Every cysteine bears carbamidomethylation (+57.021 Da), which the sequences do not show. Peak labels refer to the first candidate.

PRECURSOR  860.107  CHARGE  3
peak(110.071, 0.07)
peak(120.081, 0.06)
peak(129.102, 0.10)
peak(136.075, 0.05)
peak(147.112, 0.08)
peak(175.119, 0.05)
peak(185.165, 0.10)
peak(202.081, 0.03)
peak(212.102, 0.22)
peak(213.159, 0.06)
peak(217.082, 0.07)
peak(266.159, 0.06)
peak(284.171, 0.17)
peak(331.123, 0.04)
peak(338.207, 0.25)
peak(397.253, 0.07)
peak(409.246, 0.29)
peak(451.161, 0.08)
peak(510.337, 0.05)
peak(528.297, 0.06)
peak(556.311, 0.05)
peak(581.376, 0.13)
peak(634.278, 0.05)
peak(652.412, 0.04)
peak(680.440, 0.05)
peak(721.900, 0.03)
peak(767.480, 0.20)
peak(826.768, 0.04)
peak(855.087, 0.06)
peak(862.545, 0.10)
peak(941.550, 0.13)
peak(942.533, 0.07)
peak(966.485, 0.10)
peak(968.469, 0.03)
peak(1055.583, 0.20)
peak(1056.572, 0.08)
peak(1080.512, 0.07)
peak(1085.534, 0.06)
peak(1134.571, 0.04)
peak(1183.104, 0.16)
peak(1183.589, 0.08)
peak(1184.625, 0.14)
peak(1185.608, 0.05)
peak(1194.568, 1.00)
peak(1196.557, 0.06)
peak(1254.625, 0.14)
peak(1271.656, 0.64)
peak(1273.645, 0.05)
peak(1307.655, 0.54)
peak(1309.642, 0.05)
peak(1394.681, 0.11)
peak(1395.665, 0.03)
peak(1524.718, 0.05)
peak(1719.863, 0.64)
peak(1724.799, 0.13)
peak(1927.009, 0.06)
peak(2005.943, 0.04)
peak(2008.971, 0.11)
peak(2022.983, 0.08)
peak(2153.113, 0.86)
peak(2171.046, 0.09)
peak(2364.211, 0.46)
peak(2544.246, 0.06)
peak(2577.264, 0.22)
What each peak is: b10 (1194.57); y12 (1271.66); b11 (1307.66); b4 (409.25); b3 (338.21); y7 (767.48); y10 (1055.58); y2 (284.17); y12-NH3 (1254.63); y11 (1184.63); b15 (1724.80); y9 (941.55); y5 (581.38); b12 (1394.68); b8 (966.49); y1-H2O (129.10); y18 (2022.98); y1 (147.11); y3 (397.25); Imm-H (110.07); int SE (217.08); y10(2+) (528.30); y2-H2O (266.16); Imm-F (120.08); y19(2+) (1085.53); b5 (556.31); y6 (680.44); y4 (510.34); int SEN (331.12); int NS (202.08)
First choice: (pyro)-QLLAFCHINNISENSSSVALLHK (confidence 99%)
Molecular formula: C113H180N32O35S
Calculated monoisotopic mass: 2577.3010 Da
Backbone bonds with an ion: 17 of 22
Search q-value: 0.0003
From protein: Probable E3 ubiquitin-protein ligase HERC1 (HERC1, Q15751)
Stretches of unproven order: Q1-L3, C6-I8

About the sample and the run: In terms of species, the sample is from Homo sapiens. Sample details: strain: HCT116; material: cells; treatment: DSP crosslinking; extract: immunoprecipitation, on-bead tryptic digest. Cleavage enzyme: trypsin. Instrument for these spectra: Q Exactive Plus. The peak lists were processed by MaxQuant, which moves fragments of known charge to their 1+ m/z.